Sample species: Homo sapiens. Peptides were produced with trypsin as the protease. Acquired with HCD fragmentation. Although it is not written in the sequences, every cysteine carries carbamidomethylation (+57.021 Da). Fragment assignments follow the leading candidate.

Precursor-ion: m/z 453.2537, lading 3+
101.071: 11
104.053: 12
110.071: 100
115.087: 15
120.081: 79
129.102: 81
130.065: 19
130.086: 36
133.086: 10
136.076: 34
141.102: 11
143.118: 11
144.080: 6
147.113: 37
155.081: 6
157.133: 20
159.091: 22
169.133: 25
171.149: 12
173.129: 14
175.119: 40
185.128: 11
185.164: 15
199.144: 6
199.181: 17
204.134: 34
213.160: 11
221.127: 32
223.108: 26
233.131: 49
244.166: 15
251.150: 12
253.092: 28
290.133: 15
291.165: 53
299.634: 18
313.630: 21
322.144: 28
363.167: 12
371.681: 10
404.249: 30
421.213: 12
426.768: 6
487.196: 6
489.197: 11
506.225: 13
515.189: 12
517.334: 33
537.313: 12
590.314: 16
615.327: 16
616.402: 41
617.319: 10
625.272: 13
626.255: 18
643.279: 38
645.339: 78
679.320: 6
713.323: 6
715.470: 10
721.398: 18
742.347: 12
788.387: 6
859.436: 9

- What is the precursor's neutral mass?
  First m/z − 1.00728, then × 3: 1356.739 Da.

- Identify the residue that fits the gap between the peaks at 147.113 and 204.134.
  Spacing 57.021 -> glycine (G), residue mass 57.021.

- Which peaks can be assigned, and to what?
  110.071 -> Imm-H, 129.102 -> y1-18, 120.081 -> Imm-F, 291.165 -> y3, 616.402 -> y6, 643.279 -> b5, 147.113 -> y1, 130.086 -> y1-17, 204.134 -> y2, 517.334 -> y5, 404.249 -> y4, 322.144 -> b5(2+), 253.092 -> DH internal, 313.630 -> b5-17(2+), 626.255 -> b5-17, 615.327 -> y11(2+), 185.164 -> VL-28 internal, 506.225 -> b4, 625.272 -> b5-18, 421.213 -> b7(2+), 742.347 -> b6, 515.189 -> DFDH internal, 171.149 -> VV-28 internal, 363.167 -> b6-17(2+), 213.160 -> VL internal, 489.197 -> b4-17, 371.681 -> b6(2+), 715.470 -> y7, 426.768 -> y8(2+), 199.144 -> VV internal

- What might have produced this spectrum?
  KDFDHVVLLSGK (near certain, 99%)

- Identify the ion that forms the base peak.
  Ion: Imm-H. m/z: 110.071. Corresponds to the immonium ion of histidine.

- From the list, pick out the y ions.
  y1, y2, y3, y4, y5, y6, y7, y8 and y11.

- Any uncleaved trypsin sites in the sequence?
  missed=1; after K1.